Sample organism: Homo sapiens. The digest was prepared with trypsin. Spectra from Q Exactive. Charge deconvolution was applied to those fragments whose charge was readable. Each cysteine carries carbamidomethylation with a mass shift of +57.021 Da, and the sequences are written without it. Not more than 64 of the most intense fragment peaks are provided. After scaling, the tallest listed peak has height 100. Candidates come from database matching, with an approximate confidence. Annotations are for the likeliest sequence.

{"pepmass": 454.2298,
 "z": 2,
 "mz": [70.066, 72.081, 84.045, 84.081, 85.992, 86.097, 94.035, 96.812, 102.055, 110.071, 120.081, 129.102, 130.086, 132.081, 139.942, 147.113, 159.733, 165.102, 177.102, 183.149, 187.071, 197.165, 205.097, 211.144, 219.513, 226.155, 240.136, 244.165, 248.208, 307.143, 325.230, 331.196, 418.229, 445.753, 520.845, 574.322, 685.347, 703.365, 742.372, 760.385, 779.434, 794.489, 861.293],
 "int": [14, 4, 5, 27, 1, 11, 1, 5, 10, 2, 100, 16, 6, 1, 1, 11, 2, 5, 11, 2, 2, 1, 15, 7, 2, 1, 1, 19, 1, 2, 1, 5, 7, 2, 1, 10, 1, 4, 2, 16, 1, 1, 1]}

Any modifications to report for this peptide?
No reportable modification.

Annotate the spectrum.
- 147.113: y1 +K
- 244.165: y2 +P
- 331.196: y3 +S
- 418.229: y4 +S
- 574.322: y6 +GV
- 703.365: y7 +E
- 760.385: y8 +G
- 205.097: b2 +FG
- 129.102: y1-H2O
- 130.086: y1-NH3
- 226.155: y2-H2O
- 685.347: y7-H2O
- 742.372: y8-H2O
- 177.102: a2
- 187.071: internal GE
- 70.066: imm. P
- 72.081: imm. V
- 84.045: imm. E-H2O
- 84.081: imm. K-NH3
- 102.055: imm. E
- 120.081: imm. F

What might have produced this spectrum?
FGEGVSSPK, 99%

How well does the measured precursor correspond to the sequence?
We calculate m/z 454.2296, so the error is +0.4 ppm.